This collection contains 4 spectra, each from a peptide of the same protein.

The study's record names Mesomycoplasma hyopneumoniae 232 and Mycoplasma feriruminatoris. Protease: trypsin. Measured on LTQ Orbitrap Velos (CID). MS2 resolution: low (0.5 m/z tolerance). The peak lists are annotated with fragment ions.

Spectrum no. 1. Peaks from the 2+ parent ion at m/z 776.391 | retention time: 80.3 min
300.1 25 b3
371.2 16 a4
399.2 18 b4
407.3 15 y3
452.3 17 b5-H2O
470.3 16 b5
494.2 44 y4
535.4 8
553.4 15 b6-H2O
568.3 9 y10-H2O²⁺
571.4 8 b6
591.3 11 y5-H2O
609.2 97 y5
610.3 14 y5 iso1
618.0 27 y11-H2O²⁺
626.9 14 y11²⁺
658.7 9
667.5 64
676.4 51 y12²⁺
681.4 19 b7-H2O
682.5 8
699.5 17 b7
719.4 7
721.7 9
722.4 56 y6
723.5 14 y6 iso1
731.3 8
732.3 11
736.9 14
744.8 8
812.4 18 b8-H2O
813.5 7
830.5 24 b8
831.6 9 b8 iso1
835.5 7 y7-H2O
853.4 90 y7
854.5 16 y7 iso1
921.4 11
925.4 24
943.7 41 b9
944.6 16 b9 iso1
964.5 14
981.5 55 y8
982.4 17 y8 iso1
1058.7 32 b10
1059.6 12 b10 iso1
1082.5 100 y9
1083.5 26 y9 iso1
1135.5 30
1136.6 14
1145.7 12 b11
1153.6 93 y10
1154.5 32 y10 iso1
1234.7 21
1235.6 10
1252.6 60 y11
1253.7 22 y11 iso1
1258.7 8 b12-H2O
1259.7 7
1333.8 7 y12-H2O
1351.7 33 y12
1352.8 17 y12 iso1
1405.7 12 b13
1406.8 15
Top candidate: TVVVATQMLDSMEK [firm]

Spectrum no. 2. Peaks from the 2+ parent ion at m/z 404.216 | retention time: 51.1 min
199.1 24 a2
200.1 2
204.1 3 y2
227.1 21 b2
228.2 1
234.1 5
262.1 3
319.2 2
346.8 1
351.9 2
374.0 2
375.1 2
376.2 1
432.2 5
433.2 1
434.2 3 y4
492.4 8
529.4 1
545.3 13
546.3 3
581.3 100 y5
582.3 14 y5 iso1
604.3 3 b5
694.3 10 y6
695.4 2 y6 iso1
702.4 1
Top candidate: ILFDDGK [firm]

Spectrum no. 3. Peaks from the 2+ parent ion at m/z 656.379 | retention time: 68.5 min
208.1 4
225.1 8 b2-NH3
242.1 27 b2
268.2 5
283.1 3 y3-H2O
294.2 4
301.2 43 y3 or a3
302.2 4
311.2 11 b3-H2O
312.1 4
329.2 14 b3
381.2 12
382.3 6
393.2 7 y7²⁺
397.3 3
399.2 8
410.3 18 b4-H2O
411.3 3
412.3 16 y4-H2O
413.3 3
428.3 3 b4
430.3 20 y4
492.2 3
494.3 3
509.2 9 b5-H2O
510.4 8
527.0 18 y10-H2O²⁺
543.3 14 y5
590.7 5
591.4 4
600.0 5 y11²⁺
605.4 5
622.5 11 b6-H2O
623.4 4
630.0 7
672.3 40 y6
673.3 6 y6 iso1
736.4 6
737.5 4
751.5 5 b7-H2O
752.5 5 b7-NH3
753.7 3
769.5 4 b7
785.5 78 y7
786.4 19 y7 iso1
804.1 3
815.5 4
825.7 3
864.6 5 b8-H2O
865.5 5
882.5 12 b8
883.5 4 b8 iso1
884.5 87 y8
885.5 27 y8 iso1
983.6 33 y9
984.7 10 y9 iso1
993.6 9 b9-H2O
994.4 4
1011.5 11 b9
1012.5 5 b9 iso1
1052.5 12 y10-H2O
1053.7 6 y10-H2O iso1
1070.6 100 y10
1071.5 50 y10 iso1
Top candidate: LQSVVIEIEPGK [firm]

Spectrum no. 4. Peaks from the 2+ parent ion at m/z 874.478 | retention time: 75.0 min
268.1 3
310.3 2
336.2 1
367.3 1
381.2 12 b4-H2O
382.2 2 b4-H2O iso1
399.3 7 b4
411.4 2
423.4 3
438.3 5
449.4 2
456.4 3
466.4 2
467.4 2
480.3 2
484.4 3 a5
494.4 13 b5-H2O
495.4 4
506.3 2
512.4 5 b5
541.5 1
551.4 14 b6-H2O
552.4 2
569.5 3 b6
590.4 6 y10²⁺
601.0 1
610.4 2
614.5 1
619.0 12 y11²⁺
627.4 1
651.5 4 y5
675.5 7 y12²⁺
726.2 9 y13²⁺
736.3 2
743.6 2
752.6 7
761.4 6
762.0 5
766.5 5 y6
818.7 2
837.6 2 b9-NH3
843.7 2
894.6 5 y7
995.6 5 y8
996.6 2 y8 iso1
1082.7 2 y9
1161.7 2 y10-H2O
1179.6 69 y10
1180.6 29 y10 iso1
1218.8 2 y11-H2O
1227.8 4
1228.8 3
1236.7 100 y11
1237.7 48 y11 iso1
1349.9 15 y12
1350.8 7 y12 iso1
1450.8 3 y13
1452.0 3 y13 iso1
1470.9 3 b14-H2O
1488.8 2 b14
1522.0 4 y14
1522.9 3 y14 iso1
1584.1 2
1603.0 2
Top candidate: IIATIGPSTQDYEVLK [firm]

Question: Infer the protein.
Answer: Pyruvate kinase (pyk, Q601E7, Mesomycoplasma hyopneumoniae).

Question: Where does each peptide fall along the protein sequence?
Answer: IIATIGPSTQDYEVLK (14-29), ILFDDGK (133-139), LQSVVIEIEPGK (140-151), TVVVATQMLDSMEK (283-296).

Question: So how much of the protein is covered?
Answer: Of 478 residues, they cover 49 (10%).